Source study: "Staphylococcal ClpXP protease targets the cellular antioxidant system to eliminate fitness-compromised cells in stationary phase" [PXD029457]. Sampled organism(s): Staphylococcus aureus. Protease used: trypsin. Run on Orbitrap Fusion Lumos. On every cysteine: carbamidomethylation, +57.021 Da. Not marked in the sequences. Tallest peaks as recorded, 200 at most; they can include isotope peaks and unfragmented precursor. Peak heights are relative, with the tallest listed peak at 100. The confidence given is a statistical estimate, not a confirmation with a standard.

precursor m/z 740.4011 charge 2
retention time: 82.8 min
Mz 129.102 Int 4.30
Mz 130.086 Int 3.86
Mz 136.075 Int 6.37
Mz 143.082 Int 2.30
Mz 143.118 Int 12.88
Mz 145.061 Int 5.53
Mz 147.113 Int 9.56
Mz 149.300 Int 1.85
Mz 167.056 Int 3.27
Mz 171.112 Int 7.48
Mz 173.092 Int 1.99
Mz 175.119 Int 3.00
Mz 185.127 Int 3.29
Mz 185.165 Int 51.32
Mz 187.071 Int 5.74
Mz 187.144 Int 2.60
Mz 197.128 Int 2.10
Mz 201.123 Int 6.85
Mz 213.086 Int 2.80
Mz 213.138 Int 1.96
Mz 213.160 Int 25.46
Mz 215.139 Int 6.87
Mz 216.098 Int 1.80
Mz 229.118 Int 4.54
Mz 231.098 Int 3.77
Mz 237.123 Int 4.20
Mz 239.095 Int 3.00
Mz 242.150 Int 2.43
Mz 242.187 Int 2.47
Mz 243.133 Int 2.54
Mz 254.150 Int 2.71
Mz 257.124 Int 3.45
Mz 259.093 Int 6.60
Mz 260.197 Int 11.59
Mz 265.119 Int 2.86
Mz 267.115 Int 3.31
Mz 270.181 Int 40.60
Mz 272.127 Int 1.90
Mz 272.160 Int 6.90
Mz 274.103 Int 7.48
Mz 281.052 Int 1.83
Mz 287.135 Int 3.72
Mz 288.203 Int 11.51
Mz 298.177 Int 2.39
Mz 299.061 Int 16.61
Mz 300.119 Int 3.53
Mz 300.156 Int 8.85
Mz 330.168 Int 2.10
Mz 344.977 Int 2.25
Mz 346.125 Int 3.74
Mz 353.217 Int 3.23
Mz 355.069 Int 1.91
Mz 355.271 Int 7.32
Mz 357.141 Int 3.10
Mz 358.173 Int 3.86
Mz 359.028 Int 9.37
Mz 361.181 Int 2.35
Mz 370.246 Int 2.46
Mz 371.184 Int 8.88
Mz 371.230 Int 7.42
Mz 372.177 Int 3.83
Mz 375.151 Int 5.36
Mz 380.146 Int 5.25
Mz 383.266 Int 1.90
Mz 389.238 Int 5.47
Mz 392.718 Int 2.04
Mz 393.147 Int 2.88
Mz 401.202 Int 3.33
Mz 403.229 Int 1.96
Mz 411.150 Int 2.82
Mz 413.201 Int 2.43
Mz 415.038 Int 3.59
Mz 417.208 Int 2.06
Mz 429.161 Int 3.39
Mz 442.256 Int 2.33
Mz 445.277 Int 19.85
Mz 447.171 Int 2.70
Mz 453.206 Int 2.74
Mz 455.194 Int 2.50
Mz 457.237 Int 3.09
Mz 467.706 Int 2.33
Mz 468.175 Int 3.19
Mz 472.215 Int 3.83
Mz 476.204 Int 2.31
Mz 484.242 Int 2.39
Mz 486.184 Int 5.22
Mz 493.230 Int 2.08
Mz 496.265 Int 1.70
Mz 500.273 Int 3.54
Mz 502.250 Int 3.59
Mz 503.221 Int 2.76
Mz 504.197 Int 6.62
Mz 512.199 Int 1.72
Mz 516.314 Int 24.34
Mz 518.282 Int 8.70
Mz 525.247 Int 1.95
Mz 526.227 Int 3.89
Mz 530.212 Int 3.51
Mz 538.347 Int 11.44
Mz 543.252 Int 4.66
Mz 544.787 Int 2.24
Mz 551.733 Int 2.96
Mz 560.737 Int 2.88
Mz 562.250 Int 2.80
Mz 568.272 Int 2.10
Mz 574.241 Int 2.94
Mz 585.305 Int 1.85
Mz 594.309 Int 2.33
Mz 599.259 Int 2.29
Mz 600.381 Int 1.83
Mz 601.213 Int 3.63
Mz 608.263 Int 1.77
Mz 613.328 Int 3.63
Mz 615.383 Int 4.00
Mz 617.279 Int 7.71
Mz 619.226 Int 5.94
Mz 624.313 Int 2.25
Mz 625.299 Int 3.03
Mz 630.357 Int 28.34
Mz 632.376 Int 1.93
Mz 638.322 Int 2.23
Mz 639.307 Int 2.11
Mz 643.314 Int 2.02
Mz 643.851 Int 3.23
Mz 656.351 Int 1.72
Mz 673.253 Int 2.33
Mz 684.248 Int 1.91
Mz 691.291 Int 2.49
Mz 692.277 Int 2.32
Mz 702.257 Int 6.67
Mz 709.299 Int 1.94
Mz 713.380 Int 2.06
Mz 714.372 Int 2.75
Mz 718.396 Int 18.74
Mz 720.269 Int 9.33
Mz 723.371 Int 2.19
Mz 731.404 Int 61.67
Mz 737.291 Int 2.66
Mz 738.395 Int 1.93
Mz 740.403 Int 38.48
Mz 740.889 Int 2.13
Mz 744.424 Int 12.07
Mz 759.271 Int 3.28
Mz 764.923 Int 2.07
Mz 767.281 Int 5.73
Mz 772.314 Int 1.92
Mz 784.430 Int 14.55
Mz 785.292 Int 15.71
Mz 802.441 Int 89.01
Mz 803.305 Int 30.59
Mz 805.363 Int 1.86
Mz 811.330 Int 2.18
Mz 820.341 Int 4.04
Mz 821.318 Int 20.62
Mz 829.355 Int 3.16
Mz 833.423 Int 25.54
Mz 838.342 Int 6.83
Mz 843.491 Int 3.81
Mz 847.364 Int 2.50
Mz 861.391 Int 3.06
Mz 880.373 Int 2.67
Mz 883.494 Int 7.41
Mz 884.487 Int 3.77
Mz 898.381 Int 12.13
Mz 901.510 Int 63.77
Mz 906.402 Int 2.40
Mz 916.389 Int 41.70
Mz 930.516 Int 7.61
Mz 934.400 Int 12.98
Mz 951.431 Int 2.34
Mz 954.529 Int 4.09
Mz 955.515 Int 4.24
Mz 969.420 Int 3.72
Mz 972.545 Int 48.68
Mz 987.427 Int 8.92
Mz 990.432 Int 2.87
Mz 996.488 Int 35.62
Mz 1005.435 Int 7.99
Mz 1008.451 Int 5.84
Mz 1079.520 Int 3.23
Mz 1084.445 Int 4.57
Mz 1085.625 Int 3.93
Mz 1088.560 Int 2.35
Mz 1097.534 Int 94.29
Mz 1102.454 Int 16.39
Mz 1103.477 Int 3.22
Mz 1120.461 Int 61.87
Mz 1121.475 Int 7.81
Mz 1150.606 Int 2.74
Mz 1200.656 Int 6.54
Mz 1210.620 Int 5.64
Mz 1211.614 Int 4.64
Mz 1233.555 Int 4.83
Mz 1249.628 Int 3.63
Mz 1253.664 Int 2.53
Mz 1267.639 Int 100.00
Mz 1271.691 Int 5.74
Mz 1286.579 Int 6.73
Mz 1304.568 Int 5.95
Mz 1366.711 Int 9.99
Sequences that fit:
- IVGITYDSLEEIK | 0.99
Modifications: none | Calculated mass: 1478.7868 Da | Matched intensity: 32% | Bonds covered: 11 of 12 | Observed mass: 1478.788 Da | Order not fixed by the main ion series: S8-L9
Fragment annotation: 147.113 = y1 +K, 260.197 = y2 +I, 389.238 = y3 +E, 518.282 = y4 +E, 718.396 = y6 +SL, 833.423 = y7 +D, 996.488 = y8 +Y, 1097.534 = y9 +T, 1210.620 = y10 +I, 1267.639 = y11 +G, 1366.711 = y12 +V, 213.160 = b2 +IV, 270.181 = b3 +G, 383.266 = b4 +I, 129.102 = y1-18, 130.086 = y1-17, 371.230 = y3-18, 500.273 = y4-18, 1079.520 = y9-18, 1249.628 = y11-18, 185.165 = a2, 242.187 = a3, 355.271 = a4, 740.403 = parent^2, 254.150 = int. GIT-18, 272.160 = int. GIT, 330.168 = int. SLE, 372.177 = int. LEE, 380.146 = int. TYD, 493.230 = int. ITYD, 136.075 = Imm-Y, 1211.614 = y10 iso1